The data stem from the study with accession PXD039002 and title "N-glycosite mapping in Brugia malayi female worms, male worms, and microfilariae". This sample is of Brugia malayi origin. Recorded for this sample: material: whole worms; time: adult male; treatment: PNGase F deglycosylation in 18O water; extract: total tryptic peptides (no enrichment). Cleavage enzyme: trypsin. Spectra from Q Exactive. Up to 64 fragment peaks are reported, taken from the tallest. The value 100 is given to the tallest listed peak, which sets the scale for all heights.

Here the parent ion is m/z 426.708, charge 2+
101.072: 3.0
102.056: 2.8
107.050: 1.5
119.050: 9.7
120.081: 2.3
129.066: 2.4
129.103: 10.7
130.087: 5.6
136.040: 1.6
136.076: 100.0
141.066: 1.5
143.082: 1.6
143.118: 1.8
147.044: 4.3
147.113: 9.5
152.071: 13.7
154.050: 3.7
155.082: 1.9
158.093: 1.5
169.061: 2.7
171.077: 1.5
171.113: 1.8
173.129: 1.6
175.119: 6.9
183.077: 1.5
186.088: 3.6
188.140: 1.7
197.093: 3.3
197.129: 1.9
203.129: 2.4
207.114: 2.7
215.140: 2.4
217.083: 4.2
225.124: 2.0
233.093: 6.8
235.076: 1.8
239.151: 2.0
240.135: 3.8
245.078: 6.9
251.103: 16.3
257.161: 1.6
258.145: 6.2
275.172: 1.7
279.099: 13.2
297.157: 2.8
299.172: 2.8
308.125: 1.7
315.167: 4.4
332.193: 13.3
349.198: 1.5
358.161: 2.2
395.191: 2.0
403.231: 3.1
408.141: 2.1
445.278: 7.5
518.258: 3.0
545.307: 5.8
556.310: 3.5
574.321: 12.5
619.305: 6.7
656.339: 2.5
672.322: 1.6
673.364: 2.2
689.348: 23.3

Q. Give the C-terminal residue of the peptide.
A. K, that is, lysine.

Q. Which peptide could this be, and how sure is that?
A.
  YDELGQK - secure, 99%

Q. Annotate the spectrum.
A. 147.11 (y1+), 275.17 (y2+), 332.19 (y3+), 445.28 (y4+), 574.32 (y5+), 689.35 (y6+), 279.10 (b2+), 408.14 (b3+), 129.10 (y1-H2O+), 130.09 (y1-NH3+), 257.16 (y2-H2O+), 258.15 (y2-NH3+), 315.17 (y3-NH3+), 556.31 (y5-H2O+), 672.32 (y6-NH3+), 251.10 (a2+), 143.12 (internal LG-CO), 158.09 (internal GQ-CO), 171.11 (internal LG), 186.09 (internal GQ), 217.08 (internal DE-CO), 245.08 (internal DE), 299.17 (internal LGQ), 358.16 (internal DEL), 101.07 (Q immonium), 102.06 (E immonium), 136.08 (Y immonium)